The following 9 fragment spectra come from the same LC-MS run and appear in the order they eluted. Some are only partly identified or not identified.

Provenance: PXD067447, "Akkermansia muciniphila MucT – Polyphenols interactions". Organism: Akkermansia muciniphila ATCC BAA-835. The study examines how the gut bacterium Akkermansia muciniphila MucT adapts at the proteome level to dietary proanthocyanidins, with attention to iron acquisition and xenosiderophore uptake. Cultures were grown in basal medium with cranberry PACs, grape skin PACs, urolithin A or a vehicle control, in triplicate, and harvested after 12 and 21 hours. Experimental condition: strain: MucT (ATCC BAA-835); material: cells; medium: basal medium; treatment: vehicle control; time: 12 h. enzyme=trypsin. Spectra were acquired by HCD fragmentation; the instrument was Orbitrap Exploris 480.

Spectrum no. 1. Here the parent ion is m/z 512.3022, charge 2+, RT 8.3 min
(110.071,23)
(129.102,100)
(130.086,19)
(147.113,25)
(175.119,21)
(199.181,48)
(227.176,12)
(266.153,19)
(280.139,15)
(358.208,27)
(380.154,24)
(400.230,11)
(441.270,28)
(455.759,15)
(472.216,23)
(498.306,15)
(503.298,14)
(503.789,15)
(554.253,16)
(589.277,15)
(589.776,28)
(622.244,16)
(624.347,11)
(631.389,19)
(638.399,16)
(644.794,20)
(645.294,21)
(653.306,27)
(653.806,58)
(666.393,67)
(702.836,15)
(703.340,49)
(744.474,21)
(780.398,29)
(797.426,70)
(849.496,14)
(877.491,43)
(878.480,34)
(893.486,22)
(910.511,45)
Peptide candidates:
  IIDRPAPNK, probability 99%
Formula: C45H78N14O13
Bonds covered: 5 of 8
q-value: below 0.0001
Explained peaks: 129.10 [y1-H2O+] | 130.09 [y1-NH3+] | 147.11 [y1+] | 199.18 [a2+] | 227.18 [b2+] | 358.21 [y3+] | 455.76 [y8++] | 498.31 [b4+] | 503.30 [prec-H2O++] | 503.79 [prec-NH3++] | 638.40 [a6+] | 666.39 [b6+] | 780.40 [y7-NH3+] | 797.43 [y7+] | 849.50 [a8+] | 877.49 [b8+] | 893.49 [y8-NH3+] | 910.51 [y8+]

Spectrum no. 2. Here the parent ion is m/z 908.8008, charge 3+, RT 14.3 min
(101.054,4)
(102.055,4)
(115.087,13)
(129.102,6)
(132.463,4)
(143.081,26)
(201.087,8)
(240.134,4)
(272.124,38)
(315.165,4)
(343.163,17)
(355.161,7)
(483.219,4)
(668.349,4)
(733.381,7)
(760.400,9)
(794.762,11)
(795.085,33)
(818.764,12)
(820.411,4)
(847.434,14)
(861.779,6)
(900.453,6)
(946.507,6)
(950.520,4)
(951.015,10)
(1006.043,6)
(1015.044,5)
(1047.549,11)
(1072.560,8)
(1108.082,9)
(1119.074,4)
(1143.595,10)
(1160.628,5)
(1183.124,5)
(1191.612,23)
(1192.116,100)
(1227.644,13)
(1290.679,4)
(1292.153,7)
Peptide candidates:
  AAEAPAADQPKQEKEITVSPEQMKK, probability 90%
Formula: C116H194N32O41S
Bonds covered: 9 of 24
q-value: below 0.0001
Explained peaks: 102.06 [immonium E] | 115.09 [a2+] | 129.10 [y1-H2O+] | 143.08 [b2+] | 240.13 [internal APA] | 272.12 [b3+] | 315.17 [a4+] | 343.16 [b4+] | 355.16 [internal PEQ] | 483.22 [internal PAADQ] | 760.40 [y6+] | 847.43 [y7+] | 946.51 [y8+] | 950.52 [y16++] | 951.02 [y16++ M+1] | 1006.04 [y17-NH3++] | 1047.55 [y9+] | 1143.60 [y10-NH3+] | 1160.63 [y10+] | 1183.12 [y21-NH3++] | 1191.61 [y21++]

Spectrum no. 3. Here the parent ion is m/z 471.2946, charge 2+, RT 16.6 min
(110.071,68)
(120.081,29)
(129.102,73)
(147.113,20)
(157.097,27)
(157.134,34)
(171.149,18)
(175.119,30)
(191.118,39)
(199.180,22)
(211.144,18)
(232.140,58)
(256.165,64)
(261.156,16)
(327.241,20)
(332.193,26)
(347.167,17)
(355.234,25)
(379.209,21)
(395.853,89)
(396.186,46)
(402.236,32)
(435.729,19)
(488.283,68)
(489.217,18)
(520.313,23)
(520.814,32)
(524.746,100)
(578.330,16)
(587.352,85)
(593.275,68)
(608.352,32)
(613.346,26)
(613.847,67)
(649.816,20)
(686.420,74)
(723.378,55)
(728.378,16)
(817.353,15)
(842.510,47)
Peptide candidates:
  VGVVVGVANK, probability 99%
Formula: C42H76N12O12
Bonds covered: 8 of 9
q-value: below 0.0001
Explained peaks: 129.10 [a2+] | 147.11 [y1+] | 157.10 [b2+] | 256.17 [b3+] | 261.16 [y2+] | 327.24 [a4+] | 332.19 [y3+] | 355.23 [b4+] | 488.28 [y5+] | 587.35 [y6+] | 686.42 [y7+] | 842.51 [y9+]

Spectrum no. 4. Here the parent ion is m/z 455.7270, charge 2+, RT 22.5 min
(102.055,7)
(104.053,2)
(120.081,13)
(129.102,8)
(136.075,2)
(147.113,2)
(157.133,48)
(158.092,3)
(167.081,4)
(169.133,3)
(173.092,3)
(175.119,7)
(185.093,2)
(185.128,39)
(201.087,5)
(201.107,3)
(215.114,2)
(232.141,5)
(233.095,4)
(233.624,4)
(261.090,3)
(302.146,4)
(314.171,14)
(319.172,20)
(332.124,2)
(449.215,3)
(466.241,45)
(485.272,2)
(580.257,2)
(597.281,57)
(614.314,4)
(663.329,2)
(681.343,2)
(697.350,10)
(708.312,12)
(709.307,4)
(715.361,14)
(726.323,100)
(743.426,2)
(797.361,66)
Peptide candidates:
  LAEMFSGR, probability 99%
Formula: C39H63N11O12S
Bonds covered: 7 of 7
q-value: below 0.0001
Explained peaks: 102.06 [immonium E] | 104.05 [immonium M] | 120.08 [immonium F] | 157.13 [a2+] | 158.09 [y1-NH3+] | 173.09 [internal AE-CO] | 175.12 [y1+] | 185.13 [b2+] | 201.09 [internal AE] | 215.11 [y2-NH3+] | 232.14 [y2+] | 233.10 [internal EM-CO] | 233.62 [y4++] | 261.09 [internal EM] | 302.15 [y3-NH3+] | 314.17 [b3+] | 319.17 [y3+] | 332.12 [internal AEM] | 449.22 [y4-NH3+] | 466.24 [y4+] | 580.26 [y5-NH3+] | 597.28 [y5+] | 708.31 [y6-H2O+] | 726.32 [y6+] | 797.36 [y7+]

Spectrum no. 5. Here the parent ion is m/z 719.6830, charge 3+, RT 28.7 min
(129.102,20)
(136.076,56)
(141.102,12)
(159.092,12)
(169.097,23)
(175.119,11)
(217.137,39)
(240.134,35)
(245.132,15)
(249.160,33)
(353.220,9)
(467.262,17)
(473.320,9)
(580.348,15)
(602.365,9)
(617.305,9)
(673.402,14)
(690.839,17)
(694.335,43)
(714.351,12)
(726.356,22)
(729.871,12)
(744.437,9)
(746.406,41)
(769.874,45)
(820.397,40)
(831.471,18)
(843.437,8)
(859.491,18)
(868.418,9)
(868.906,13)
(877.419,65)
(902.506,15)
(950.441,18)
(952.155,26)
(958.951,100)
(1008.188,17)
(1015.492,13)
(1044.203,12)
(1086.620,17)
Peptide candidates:
  DGNWNIHELQQKPSGMFR, probability 60%
Explained peaks: 159.09 [immonium W] | 175.12 [y1+] | 694.34 [y6+]

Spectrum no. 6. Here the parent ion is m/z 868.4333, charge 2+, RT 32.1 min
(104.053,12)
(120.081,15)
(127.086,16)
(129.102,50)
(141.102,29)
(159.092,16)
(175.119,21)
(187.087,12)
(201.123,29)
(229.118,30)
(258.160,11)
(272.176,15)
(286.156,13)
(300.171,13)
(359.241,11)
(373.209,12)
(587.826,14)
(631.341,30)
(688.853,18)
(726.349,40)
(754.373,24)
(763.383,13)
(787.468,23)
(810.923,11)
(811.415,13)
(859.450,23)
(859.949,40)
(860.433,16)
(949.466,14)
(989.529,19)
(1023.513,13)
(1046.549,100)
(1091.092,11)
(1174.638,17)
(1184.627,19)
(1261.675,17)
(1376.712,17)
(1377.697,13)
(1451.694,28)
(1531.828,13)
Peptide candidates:
  DLMDSKGSDSLVEALR, probability 99%
Formula: C71H122N20O28S
Bonds covered: 10 of 15
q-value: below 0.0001
Explained peaks: 104.05 [immonium M] | 175.12 [y1+] | 201.12 [a2+] | 229.12 [b2+] | 359.24 [y3+] | 587.83 [y11++] | 631.34 [y12++] | 688.85 [y13++] | 754.37 [y14++] | 787.47 [y7+] | 810.92 [y15++] | 989.53 [y9+] | 1046.55 [y10+] | 1174.64 [y11+] | 1261.68 [y12+] | 1376.71 [y13+]

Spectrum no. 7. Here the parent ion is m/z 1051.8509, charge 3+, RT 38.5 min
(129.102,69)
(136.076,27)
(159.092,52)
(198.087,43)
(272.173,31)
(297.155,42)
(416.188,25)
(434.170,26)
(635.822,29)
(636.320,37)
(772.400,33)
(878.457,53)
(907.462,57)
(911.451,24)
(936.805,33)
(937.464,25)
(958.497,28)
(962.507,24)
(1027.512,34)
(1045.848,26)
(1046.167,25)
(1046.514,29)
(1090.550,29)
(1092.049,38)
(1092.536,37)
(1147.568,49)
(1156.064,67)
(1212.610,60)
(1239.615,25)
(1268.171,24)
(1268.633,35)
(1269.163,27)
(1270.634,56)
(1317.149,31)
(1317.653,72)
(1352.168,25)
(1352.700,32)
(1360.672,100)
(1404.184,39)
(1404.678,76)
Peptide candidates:
  GSAMSPAQIQEMLNNGATLGSHSVSHLYPR, probability 90%
Formula: C133H213N41O44S2
Bonds covered: 11 of 29
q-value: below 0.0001
Explained peaks: 136.08 [immonium Y] | 198.09 [b3-H2O+] | 272.17 [y2+] | 297.16 [internal PAQ] | 434.17 [b5+] | 772.40 [y6+] | 958.50 [y8+] | 1027.51 [y19++] | 1045.85 [prec-H2O+++] | 1046.17 [prec-NH3+++] | 1092.05 [y20++] | 1147.57 [y21-NH3++] | 1156.06 [y21++] | 1212.61 [y22++] | 1239.62 [y11+] | 1352.17 [y25-NH3++] | 1352.70 [y12+] | 1360.67 [y25++] | 1404.18 [y26++] | 1404.68 [y26++ M+1]

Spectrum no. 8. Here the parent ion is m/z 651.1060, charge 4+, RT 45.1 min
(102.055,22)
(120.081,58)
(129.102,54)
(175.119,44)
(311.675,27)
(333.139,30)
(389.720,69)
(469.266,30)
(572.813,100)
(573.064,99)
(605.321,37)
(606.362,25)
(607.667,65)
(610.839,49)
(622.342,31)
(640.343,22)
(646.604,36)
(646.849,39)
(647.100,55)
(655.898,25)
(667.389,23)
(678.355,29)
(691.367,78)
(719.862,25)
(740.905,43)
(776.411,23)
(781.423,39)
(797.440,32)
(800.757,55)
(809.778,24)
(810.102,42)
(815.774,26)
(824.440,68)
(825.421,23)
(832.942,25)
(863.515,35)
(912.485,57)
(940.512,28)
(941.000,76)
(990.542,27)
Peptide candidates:
  IAEVRPDRLICDVLTEGVFGSRR, probability 99%
Formula: C112H189N35O34S
Bonds covered: 13 of 22
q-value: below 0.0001
Explained peaks: 102.06 [immonium E] | 120.08 [immonium F] | 175.12 [y1+] | 311.68 [y5++] | 389.72 [y7++] | 469.27 [b8++] | 572.81 [y20++++] | 573.06 [y20++++ M+1] | 605.32 [y5-NH3+] | 607.67 [y16+++] | 610.84 [y11++] | 622.34 [y5+] | 646.60 [prec-H2O++++] | 646.85 [prec-NH3++++] | 647.10 [prec-NH3++++ M+1] | 678.36 [y18+++] | 691.37 [b12++] | 719.86 [y13++] | 740.91 [b13++] | 776.41 [y14++] | 781.42 [b7+] | 797.44 [b14++] | 809.78 [b22+++] | 824.44 [y15-NH3++] | 832.94 [y15++] | 912.49 [b16++] | 941.00 [b17++] | 990.54 [b18++]

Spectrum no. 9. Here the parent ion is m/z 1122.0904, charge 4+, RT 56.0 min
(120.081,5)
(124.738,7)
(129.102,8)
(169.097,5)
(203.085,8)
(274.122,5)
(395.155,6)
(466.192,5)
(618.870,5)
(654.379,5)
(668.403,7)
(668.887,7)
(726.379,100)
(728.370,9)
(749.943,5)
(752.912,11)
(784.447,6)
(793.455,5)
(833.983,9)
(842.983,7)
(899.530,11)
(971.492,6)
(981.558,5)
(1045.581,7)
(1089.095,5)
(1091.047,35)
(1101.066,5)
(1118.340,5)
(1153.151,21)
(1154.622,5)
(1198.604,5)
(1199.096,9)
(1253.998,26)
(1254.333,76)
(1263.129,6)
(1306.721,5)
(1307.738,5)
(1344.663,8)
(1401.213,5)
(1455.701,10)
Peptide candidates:
  KLEVRTPLIDAVYSVLYESKPPMEALAELMTRDPRPELD, probability 90%
Formula: C200H326N50O62S2
Bonds covered: 11 of 38
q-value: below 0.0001
Explained peaks: 618.87 [b11++] | 654.38 [b17+++] | 668.40 [b12++] | 726.38 [y6+] | 749.94 [b13++] | 784.45 [b14-H2O++] | 793.46 [b14++] | 833.98 [b15-H2O++] | 842.98 [b15++] | 899.53 [b16++] | 1045.58 [b18++] | 1089.10 [b19++] | 1091.05 [y19++] | 1153.15 [b20++] | 1198.60 [y21++] | 1199.10 [y21++ M+1] | 1254.00 [b33+++] | 1254.33 [b33+++ M+1] | 1263.13 [y22++] | 1306.72 [b23-H2O++] | 1344.66 [y23++] | 1401.21 [y24++]